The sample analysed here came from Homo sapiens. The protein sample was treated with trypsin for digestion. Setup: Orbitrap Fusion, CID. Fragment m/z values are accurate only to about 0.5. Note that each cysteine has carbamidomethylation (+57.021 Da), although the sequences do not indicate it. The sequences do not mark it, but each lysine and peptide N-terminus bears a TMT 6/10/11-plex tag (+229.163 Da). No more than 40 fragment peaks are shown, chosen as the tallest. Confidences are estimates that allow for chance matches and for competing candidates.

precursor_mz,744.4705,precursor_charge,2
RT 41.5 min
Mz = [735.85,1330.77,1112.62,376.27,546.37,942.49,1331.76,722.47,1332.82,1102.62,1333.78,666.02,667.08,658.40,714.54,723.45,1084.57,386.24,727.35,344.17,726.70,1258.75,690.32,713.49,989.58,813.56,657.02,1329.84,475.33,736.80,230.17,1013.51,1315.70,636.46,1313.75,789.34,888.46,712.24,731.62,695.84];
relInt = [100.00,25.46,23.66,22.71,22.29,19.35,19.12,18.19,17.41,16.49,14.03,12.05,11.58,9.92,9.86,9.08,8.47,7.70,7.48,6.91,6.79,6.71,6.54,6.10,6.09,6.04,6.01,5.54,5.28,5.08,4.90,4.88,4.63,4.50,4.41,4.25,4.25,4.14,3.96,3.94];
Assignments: 376.27: y(1) +K, 475.33: y(2) +V, 546.37: y(3) +A, 789.34: y(5) +NE, 888.46: y(6) +V, 989.58: y(7) +T, 1102.62: y(8) +L, 386.24: b(1) +R, 813.56: b(5), 942.49: b(6) +E, 1013.51: b(7) +A, 1112.62: b(8) +V, 658.40: y(4)-NH3, 1084.57: y(8)-H2O or a(8), 735.85: precursor-H2O^2
Best hit: RLTVNEAVK 0.99
Mods: only the fixed ones | Elemental formula: C60[13C]8H120N16[15N]2O18 | Theoretical neutral mass: 1486.9237 Da | Backbone bonds with an ion: 8 of 8 | From protein: Plectin (PLEC, Q15149) | Location: 2884-2892 | Organism: Homo sapiens | Precursor neutral mass: 1486.926 Da